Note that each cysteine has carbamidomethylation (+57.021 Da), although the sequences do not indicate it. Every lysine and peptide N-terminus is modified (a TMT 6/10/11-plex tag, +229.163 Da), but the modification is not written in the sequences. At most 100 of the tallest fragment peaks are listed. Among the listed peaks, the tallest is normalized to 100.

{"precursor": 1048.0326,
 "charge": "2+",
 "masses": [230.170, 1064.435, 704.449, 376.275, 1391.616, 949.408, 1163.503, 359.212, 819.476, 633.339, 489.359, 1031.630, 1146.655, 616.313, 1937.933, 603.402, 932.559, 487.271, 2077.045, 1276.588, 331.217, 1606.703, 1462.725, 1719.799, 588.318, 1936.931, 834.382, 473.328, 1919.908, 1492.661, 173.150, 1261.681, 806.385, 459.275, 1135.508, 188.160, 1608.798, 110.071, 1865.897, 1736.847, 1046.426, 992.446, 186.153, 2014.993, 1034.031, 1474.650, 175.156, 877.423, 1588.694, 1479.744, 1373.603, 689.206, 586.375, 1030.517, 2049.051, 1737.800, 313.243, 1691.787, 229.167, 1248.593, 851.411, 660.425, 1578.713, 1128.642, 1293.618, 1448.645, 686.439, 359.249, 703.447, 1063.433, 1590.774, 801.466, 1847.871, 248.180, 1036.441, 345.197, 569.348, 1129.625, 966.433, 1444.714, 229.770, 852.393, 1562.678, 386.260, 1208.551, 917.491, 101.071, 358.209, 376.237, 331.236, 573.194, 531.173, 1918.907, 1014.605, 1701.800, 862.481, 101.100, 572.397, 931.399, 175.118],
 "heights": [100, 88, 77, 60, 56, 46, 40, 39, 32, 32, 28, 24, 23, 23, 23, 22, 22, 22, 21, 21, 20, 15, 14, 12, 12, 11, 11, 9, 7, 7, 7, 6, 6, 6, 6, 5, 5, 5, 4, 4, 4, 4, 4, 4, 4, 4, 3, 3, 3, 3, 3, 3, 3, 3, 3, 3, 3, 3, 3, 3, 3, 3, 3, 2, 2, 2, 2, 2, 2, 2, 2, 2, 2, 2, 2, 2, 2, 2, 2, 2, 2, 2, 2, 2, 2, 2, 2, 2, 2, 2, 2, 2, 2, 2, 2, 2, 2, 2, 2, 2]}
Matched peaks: 376.28 [y1], 489.36 [y2], 603.40 [y3], 704.45 [y4], 819.48 [y5], 932.56 [y6], 1031.63 [y7], 1146.66 [y8], 1261.68 [y9], 1479.74 [y10], 1608.80 [y11], 1736.85 [y12], 359.21 [b1], 487.27 [b2], 616.31 [b3], 834.38 [b4], 949.41 [b5], 1064.44 [b6], 1163.50 [b7], 1276.59 [b8], 1391.62 [b9], 1492.66 [b10], 1606.70 [b11], 1719.80 [b12], 359.25 [y1-NH3], 586.38 [y3-NH3], 686.44 [y4-H2O], 801.47 [y5-H2O], 1014.61 [y7-NH3], 1128.64 [y8-H2O], 1129.63 [y8-NH3], 1462.73 [y10-NH3], 1590.77 [y11-H2O], 931.40 [b5-H2O], 1046.43 [b6-H2O], 1373.60 [b9-H2O], 1474.65 [b10-H2O], 1588.69 [b11-H2O], 331.22 [a1], 459.28 [a2], 588.32 [a3], 806.39 [a4], 1036.44 [a6], 1135.51 [a7], 1248.59 [a8], 1578.71 [a11], 1691.79 [a12], 101.07 [Imm-Q], 230.17 [whole tag]
First choice: EQEW[+31.9898]DDVIDTNLK
Posterior probability: 0.90
Other contenders: none
PTMs: dioxidation on W4; Monoisotopic mass: 2094.0523 Da; Cleavages seen: 12 of 12; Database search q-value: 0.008; Observed mass: 2094.051 Da

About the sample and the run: The sample was taken from Staphylococcus aureus. The digesting enzyme was trypsin. Spectra were acquired on Q Exactive.